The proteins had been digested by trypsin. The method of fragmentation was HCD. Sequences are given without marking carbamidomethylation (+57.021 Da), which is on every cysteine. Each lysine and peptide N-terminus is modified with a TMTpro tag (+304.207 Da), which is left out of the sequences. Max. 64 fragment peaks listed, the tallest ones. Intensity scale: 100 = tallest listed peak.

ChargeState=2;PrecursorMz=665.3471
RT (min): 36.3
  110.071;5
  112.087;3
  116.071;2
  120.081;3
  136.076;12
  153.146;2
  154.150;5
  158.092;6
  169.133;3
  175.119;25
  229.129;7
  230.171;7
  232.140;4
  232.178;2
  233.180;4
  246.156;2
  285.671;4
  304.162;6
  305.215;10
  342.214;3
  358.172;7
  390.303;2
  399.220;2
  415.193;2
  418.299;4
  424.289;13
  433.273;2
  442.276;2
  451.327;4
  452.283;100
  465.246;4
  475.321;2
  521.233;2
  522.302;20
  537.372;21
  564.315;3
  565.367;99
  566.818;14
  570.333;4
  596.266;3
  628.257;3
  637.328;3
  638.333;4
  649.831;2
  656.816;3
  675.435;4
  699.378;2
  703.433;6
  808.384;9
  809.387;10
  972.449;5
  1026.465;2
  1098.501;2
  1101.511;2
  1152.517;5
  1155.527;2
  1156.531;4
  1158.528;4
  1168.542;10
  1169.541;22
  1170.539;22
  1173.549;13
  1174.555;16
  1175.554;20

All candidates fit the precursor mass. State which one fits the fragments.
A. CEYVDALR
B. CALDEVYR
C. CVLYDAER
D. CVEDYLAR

(D)
Tally of matched b and y ions: 2 for A, 2 for B, 4 for C and 7 for D.

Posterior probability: 0.90
Assigned peaks:
ion	m/z
Imm-R-NH3	112.087
Imm-Y	136.076
y1-NH3	158.092
y1	175.119
y2-NH3	229.129
y2	246.156
cleaved tag	305.215
y3-NH3	342.214
b1	465.246
y4	522.302
b2	564.315
y5	637.328
b4	808.384